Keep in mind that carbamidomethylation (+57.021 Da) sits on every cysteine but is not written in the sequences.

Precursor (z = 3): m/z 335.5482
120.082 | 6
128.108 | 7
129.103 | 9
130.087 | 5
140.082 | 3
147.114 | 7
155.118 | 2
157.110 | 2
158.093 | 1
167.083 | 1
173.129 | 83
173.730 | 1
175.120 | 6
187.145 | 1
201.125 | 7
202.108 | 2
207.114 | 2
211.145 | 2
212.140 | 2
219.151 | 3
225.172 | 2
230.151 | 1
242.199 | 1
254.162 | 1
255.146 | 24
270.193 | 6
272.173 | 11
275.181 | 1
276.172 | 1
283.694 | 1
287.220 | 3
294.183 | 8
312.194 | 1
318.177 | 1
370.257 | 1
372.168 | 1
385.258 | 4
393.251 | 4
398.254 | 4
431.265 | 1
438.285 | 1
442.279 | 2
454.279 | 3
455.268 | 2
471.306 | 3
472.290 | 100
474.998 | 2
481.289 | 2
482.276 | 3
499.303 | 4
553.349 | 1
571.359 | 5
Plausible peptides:
1. RLQTIVFK (0.90)
Formula: C47H81N13O11; Theoretical neutral mass: 1003.6179 Da; Backbone bonds with an ion: 6 of 7; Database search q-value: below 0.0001; Neutral mass: 1003.623 Da; Order not fixed by the main ion series: R1-L2
Assigned peaks:
mz,ion
147.114,y1
294.183,y2
393.251,y3
270.193,b2
398.254,b3
499.303,b4
129.103,y1-18
130.087,y1-17
276.172,y2-18
481.289,b4-18
482.276,b4-17
242.199,a2
370.257,a3
471.306,a4
120.082,imm F

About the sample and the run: Sample organism: Arabidopsis thaliana. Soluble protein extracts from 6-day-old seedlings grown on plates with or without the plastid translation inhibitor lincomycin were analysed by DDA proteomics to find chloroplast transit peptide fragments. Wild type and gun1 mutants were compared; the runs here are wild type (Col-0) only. Protease for the digest: trypsin. Instrument used: Q Exactive.